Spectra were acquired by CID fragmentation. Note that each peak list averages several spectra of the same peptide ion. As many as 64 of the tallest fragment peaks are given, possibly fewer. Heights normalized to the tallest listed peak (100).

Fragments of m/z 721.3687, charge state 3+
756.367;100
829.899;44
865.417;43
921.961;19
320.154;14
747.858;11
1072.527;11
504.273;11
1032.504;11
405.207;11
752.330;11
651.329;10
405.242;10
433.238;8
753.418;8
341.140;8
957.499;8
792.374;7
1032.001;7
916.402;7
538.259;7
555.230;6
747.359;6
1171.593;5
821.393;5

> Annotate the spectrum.
mz,ion
753.42,y6
957.50,y8 +GF
1072.53,y9 +D
1171.59,y10 +V
756.37,y13^2 +PNE
829.90,y14^2 +F
865.42,y15^2 +A
921.96,y16^2 +I
1032.00,y18^2 +GY
320.15,b3 +VGY
433.24,b4 +I
504.27,b5 +A
747.36,y13-H2O^2
747.86,y13-NH3^2
821.39,y14-NH3^2
405.24,a4
341.14,int(PNE)
405.21,int(GYIA)
555.23,int(PNEVD)
1032.50,y18^2 iso1

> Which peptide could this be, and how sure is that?
VGYIAFPNEVDGFHDQLLK
Posterior probability: 99%

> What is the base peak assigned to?
The identity of the m/z 756.367 peak is y13^2: the last 13 residues (PNEVDGFHDQLLK), charge 2+.

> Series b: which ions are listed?
b3, b4 and b5.

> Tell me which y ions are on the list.
y6, y8, y9, y10, y13, y14, y15, y16 and y18.